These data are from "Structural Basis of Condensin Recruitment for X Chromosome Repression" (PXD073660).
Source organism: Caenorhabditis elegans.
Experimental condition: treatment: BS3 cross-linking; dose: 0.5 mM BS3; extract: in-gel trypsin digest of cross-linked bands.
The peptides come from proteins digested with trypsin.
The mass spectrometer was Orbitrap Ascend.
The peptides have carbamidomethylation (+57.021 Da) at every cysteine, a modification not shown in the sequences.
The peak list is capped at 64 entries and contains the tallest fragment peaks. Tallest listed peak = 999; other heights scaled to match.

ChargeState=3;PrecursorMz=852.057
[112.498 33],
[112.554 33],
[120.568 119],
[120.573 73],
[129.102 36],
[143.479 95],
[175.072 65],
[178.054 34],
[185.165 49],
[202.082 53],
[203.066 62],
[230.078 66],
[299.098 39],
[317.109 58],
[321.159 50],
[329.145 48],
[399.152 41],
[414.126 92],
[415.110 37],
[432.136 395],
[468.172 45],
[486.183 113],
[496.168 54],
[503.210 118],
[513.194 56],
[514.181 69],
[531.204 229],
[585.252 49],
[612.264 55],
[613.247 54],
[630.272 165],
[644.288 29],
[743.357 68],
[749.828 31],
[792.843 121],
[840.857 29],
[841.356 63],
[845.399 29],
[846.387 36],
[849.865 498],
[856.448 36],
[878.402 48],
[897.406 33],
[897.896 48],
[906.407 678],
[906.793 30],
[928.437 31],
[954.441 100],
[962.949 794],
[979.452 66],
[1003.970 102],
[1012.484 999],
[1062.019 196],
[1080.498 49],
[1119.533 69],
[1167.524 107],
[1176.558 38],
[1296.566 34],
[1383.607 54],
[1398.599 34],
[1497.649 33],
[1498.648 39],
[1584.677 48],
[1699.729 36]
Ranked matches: no reliable match
Measured neutral mass: 2553.149 Da